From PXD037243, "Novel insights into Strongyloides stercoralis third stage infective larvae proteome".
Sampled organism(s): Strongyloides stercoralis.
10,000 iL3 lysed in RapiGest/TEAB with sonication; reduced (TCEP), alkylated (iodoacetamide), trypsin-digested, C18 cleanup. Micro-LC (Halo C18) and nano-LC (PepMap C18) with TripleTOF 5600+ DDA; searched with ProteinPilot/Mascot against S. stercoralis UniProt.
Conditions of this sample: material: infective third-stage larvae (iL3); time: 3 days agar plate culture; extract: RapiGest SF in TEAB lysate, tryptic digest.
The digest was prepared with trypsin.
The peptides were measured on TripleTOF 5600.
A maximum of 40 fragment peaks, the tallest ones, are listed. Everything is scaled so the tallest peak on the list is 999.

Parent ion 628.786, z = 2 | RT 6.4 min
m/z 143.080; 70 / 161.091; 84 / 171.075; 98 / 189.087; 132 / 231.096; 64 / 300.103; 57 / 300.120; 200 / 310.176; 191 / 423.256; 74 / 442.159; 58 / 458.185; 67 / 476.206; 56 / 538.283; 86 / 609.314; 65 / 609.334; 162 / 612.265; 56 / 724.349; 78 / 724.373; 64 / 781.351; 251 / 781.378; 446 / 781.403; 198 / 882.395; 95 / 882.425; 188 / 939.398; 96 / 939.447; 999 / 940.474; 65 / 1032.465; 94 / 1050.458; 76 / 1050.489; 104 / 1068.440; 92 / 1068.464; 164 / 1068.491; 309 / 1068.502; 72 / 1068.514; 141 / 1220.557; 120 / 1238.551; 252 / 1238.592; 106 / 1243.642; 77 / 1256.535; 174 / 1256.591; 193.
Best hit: STEGTGDADLYK (0.99)
Mods: none
Theoretical neutral mass: 1255.5568 Da
Explained intensity: 56%
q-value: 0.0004
Protein match: Major antigen (A0A0K0ES28)
Order not shown by the fragments: S1-T2, Y11-K12
Labelled peaks: 310.176 = y2, 423.256 = y3, 538.283 = y4, 609.334 = y5, 724.349 = y6, 781.378 = y7, 882.425 = y8, 939.447 = y9, 1068.491 = y10, 189.087 = b2, 476.206 = b5, 1050.489 = y10-H2O, 171.075 = b2-H2O, 300.120 = b3-H2O, 458.185 = b5-H2O, 161.091 = a2, 231.096 = int(TE)